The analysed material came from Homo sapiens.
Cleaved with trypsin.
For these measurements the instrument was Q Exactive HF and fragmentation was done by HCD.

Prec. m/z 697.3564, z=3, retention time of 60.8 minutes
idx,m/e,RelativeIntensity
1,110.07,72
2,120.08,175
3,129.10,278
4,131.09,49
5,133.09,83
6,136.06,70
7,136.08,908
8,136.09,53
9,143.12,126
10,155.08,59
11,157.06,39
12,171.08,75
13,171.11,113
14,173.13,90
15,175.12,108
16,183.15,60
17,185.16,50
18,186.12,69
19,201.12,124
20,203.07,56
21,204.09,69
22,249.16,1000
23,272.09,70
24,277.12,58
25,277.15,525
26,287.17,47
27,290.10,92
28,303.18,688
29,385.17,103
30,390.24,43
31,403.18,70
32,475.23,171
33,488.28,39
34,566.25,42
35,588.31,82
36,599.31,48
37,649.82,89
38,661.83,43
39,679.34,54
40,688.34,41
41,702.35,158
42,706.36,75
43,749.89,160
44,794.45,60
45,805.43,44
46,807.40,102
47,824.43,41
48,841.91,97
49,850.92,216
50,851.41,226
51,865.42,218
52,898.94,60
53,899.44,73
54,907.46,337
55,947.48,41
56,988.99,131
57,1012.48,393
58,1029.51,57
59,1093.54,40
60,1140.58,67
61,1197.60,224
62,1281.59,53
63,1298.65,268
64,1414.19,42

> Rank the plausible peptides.
IYLSDSLTGKFYNIGDQR (confident)

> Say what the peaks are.
* 175.12 = y1
* 303.18 = y2
* 475.23 = y4
* 588.31 = y5
* 702.35 = y6
* 865.42 = y7
* 1012.48 = y8
* 1140.58 = y9
* 1197.60 = y10
* 599.31 = y10 2+
* 1298.65 = y11
* 649.82 = y11 2+
* 706.36 = y12 2+
* 749.89 = y13 2+
* 807.40 = y14 2+
* 850.92 = y15 2+
* 907.46 = y16 2+
* 988.99 = y17 2+
* 277.15 = b2
* 390.24 = b3
* 679.34 = b6
* 841.91 = y15-H2O 2+
* 898.94 = y16-NH3 2+
* 249.16 = a2
* 143.12 = IG-CO internal
* 171.11 = IG internal
* 173.13 = LS-CO internal
* 186.12 = GK internal
* 201.12 = LS internal
* 203.07 = SD internal
* 272.09 = SDS-H2O internal
* 287.17 = TGK internal
* 290.10 = SDS internal
* 403.18 = LSDS internal
* 120.08 = imm F
* 136.08 = imm Y
* 899.44 = y16-NH3 2+ M+1

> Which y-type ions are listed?
y1, y2, y4, y5, y6, y7, y8, y9, y10, y11, y12, y13, y14, y15, y16 and y17.